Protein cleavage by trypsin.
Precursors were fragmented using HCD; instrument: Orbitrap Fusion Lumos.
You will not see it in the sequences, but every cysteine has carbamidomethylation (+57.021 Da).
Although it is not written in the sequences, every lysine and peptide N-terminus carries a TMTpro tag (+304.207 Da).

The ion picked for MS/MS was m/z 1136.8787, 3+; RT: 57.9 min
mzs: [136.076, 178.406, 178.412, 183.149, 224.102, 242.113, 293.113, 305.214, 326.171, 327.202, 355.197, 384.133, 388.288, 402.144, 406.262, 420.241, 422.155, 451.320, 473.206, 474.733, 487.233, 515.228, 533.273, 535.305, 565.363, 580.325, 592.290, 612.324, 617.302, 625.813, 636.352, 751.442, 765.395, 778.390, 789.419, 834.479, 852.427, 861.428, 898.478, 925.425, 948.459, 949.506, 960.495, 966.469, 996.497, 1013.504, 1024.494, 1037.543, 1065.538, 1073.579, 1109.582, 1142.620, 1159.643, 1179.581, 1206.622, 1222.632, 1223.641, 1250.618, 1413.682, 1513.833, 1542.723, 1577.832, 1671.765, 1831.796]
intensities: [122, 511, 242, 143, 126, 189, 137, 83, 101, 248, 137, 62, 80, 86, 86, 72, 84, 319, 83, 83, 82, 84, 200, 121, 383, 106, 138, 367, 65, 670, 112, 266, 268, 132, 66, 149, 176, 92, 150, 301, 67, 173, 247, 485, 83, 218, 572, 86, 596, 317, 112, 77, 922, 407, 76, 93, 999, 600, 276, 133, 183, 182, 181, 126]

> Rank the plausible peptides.
TETESNVNAYEECPSGIPIDM(ox)WNK
Chance of being right: 0.99

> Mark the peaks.
* 136.076 = imm. Y
* 224.102 = internal PSG-H2O
* 242.113 = internal PSG
* 293.113 = internal YE
* 305.214 = intact tag
* 326.171 = internal PID
* 355.197 = internal PSGI
* 402.144 = internal CPSG
* 406.262 = b1
* 422.155 = internal YEE
* 451.320 = y1
* 473.206 = internal PIDM(ox)
* 535.305 = b2
* 565.363 = y2
* 580.325 = y7-CH4SO^2+
* 612.324 = y7^2+
* 636.352 = b3
* 751.442 = y3
* 765.395 = b4
* 789.419 = y11^2+
* 834.479 = y4-CH4SO
* 852.427 = b5
* 898.478 = y4
* 948.459 = b6-H2O
* 949.506 = y5-CH4SO
* 966.469 = b6
* 1013.504 = y5
* 1037.543 = a7
* 1065.538 = b7
* 1159.643 = y7-CH4SO
* 1179.581 = b8
* 1206.622 = y7-NH3
* 1223.641 = y7
* 1250.618 = b9
* 1413.682 = b10
* 1513.833 = y11-CH4SO
* 1542.723 = b11
* 1577.832 = y11
* 1671.765 = b12
* 1831.796 = b13

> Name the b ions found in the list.
b1, b2, b3, b4, b5, b6, b7, b8, b9, b10, b11, b12 and b13.